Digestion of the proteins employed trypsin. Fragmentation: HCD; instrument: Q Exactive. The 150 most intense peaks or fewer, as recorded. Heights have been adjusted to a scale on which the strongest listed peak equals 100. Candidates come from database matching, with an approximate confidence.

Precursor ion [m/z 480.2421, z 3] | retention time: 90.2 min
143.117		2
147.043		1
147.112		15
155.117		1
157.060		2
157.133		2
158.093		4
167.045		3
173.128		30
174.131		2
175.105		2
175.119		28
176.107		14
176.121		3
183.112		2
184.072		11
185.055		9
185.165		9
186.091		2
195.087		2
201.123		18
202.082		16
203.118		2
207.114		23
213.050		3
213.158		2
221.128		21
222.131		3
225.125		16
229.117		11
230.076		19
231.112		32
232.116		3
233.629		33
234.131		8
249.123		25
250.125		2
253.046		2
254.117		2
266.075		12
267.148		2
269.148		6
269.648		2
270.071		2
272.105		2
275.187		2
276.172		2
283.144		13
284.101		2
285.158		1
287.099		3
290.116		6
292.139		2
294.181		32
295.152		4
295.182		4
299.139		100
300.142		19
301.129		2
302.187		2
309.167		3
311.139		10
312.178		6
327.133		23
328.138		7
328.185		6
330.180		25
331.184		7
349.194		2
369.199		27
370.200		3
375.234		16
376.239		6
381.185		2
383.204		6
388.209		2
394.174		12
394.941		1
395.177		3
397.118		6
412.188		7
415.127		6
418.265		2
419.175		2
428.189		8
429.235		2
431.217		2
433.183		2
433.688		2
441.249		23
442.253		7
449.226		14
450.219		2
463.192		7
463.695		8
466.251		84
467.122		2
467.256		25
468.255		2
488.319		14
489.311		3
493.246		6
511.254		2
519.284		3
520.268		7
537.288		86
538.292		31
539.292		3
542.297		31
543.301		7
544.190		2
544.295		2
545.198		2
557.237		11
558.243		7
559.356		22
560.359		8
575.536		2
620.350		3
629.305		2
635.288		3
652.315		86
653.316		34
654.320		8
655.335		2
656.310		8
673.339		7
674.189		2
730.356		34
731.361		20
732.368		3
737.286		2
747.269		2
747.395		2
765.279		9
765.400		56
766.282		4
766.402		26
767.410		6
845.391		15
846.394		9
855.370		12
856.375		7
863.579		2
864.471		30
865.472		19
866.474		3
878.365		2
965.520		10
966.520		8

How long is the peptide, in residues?
It contains 12 residues.

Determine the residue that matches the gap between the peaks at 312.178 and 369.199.
The difference is 57.021, which corresponds to glycine (G), residue mass 57.021.

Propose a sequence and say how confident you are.
YYFTVIDAPGHR (99%)

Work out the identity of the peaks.
158.093 y_1-NH3
173.128 internal TV-CO
174.131 internal TV-CO isotope
175.119 y_1
176.121 y_1 isotope
183.112 internal TV-H2O
185.165 internal VI-CO
195.087 internal GH
201.123 internal TV
213.158 internal VI
221.128 internal FT-CO
222.131 internal FT-CO isotope
229.117 internal ID
231.112 internal FT-H2O
232.116 internal FT-H2O isotope
233.629 y_4++
234.131 y_4++ isotope
249.123 internal FT
250.125 internal FT isotope
269.148 y_5++
269.648 y_5++ isotope
283.144 internal YF-CO
292.139 internal PGH
295.152 y_2-NH3
299.139 a_2
300.142 a_2 isotope
311.139 internal YF
312.178 y_2
327.133 b_2
328.138 b_2 isotope
328.185 internal VID
369.199 y_3
370.200 y_3 isotope
383.204 y_7++
394.174 internal YFT-H2O
395.177 internal YFT-H2O isotope
412.188 internal YFT
429.235 internal TVID
449.226 y_4-NH3
466.251 y_4
467.256 y_4 isotope
468.255 y_4 2nd isotope
511.254 internal YFTV
537.288 y_5
538.292 y_5 isotope
539.292 y_5 2nd isotope
557.237 b_4-H2O
558.243 b_4-H2O isotope
635.288 y_6-NH3
652.315 y_6
653.316 y_6 isotope
654.320 y_6 2nd isotope
656.310 b_5-H2O
747.395 y_7-H2O
765.400 y_7
766.402 y_7 isotope
767.410 y_7 2nd isotope
864.471 y_8
865.472 y_8 isotope
866.474 y_8 2nd isotope
965.520 y_9
966.520 y_9 isotope

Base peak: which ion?
The annotation at m/z 299.139 is a_2, which stands for the first 2 residues (YY), charge 1+, minus CO.

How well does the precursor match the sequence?
Calculation gives m/z 480.2420, hence an error of +0.3 ppm.

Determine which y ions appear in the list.
y1, y2, y3, y4, y5, y6, y7, y8 and y9.